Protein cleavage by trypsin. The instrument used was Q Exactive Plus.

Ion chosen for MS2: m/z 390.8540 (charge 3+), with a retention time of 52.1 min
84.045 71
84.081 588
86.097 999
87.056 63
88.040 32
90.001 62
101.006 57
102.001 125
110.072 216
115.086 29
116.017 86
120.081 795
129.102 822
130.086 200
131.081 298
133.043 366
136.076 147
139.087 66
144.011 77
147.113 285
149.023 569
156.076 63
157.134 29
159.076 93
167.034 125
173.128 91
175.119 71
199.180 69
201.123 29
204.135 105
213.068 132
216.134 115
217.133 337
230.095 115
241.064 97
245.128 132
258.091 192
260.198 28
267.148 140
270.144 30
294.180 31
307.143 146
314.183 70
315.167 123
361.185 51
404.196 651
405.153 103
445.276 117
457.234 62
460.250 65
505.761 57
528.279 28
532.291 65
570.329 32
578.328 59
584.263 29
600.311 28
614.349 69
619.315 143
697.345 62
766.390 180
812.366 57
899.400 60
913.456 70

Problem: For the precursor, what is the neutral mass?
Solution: 1169.540 Da, i.e. (m/z − 1.00728) × 3.

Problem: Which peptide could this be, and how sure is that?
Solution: C(cam)PFFSKPC(cam)K
Certainty: 99%

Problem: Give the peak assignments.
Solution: {"y1": 147.11, "y2": 307.14, "y3": 404.20, "y4": 532.29, "y5": 619.32, "y6": 766.39, "y7": 913.46, "y7++": 457.23, "y8++": 505.76, "b2": 258.09, "y1-H2O": 129.10, "y1-NH3": 130.09, "a1": 133.04, "a2": 230.10, "K-NH3 immonium": 84.08, "F immonium": 120.08}

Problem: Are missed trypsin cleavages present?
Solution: No site was missed.

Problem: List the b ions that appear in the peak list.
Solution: b2.